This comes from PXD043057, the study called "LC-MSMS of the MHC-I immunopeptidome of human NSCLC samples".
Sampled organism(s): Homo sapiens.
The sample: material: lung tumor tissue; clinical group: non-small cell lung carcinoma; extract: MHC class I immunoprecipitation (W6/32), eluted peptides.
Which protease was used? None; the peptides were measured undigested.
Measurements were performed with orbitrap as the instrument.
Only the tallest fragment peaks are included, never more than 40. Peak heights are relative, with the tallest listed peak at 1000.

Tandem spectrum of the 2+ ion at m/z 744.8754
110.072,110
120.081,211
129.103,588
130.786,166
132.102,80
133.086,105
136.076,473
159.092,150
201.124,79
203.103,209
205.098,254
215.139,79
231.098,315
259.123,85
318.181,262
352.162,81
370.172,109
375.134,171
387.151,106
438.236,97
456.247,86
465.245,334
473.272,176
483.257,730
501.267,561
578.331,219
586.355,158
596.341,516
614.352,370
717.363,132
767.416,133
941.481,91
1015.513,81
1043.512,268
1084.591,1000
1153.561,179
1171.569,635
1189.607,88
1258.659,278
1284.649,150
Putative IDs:
  TESSPGSRQIQLW (90%)
Mods: none; Molecular formula: C64H101N19O22; Precursor mass error: -0.4 ppm; Intensity explained: 39%; Cleavages seen: 5 of 12; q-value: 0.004; Organism: Homo sapiens; Observed mass: 1487.736 Da; Order not fixed by the main ion series: T1-E2, P5-I10
What each peak is: 159.09 imm. W | 203.10 a2 | 205.10 y1 | 231.10 b2 | 318.18 y2 | 387.15 b4-H2O | 1015.51 a10 | 1043.51 b10 | 1084.59 y9 | 1153.56 b11-H2O | 1171.57 b11 | 1258.66 y11 | 1284.65 b12